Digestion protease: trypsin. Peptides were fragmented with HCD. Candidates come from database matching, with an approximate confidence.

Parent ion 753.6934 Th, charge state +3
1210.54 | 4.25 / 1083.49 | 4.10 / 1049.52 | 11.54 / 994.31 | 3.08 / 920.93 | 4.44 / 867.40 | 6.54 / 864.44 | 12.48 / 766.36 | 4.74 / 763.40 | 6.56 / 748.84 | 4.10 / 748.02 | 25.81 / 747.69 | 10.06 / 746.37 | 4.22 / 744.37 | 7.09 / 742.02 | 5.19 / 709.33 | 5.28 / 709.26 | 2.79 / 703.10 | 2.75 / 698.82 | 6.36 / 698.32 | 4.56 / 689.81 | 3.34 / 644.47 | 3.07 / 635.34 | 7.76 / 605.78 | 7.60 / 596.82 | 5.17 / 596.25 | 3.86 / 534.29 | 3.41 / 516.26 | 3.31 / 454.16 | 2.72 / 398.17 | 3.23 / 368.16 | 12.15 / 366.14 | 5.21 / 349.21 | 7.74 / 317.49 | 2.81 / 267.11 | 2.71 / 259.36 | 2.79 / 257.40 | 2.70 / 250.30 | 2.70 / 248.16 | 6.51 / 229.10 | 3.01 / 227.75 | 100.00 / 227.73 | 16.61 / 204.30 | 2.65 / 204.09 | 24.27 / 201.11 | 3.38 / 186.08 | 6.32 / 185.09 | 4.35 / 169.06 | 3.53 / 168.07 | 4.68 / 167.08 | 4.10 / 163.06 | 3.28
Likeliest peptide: TEHPMIGTTNQGQTQTNATTK, 0.99
Chemical formula: C91H151N29O36S
Cleavages seen: 12 of 20
Precursor neutral mass: 2258.058 Da
Order not shown by the fragments: T1-H3, P4-M5, T9-Q11, G12-Q13, N17-A18, T20-K21
Peak annotations:
mz,ion
248.16,y2
349.21,y3
534.29,y5
635.34,y6
763.40,y7
864.44,y8
1049.52,y10
368.16,b3
596.25,b5
709.33,b6
766.36,b7
867.40,b8
1210.54,b11
605.78,b11(2+)
698.32,b13(2+)
748.84,b14(2+)
746.37,y7-NH3
516.26,y10-H2O(2+)
689.81,b13-NH3(2+)
747.69,prec-H2O(3+)
748.02,prec-NH3(3+)
698.82,b13(2+) M+1